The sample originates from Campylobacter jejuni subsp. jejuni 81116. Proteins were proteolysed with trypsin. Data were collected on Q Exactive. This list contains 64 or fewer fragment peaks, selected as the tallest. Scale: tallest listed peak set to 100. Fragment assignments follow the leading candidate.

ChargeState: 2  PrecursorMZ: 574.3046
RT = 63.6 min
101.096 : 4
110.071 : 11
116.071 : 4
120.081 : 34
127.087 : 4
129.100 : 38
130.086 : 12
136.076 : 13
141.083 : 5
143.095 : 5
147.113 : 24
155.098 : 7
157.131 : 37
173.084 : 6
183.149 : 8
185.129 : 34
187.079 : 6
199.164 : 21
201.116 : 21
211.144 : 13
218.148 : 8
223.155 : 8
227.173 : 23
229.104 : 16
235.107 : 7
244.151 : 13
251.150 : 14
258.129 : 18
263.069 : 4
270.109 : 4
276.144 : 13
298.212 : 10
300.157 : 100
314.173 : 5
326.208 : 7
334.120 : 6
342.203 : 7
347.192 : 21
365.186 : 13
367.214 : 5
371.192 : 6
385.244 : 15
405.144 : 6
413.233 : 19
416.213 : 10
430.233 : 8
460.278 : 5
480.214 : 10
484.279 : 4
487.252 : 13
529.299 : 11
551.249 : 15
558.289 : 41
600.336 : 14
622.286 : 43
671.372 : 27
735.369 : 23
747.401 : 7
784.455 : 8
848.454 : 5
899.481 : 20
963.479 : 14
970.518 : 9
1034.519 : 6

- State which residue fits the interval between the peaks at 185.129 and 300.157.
  The residue matching the gap of 115.028 is aspartate (D), residue mass 115.027.

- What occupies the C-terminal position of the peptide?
  The residue is lysine (K).

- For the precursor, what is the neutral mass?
  With 1.00728 as the proton mass, (m/z − 1.00728) × 2 = 1146.595 Da.

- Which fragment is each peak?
  130.09 is y1-NH3 | 147.11 is y1 | 157.13 is a2 | 185.13 is b2 | 218.15 is y2 | 298.21 is internal-LIA | 300.16 is b3 | 342.20 is internal-DLI | 365.19 is y3 | 371.19 is internal-IAAD | 405.14 is internal-AADM(ox) | 416.21 is y8-NH3^2 | 480.21 is y4 | 487.25 is y5-CH4SO | 551.25 is y5 | 558.29 is y6-CH4SO | 622.29 is y6 | 671.37 is y7-CH4SO | 735.37 is y7 | 784.46 is y8-CH4SO | 848.45 is y8 | 899.48 is y9-CH4SO | 963.48 is y9 | 970.52 is y10-CH4SO | 1034.52 is y10

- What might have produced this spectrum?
  IADLIAADM(ox)AK
P(correct): 0.99
Lower-ranked matches: none

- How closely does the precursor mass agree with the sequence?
  By calculation the m/z is 574.3050, which means an error of -0.7 ppm.

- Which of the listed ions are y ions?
  y1, y2, y3, y4, y5, y6, y7, y8, y9 and y10.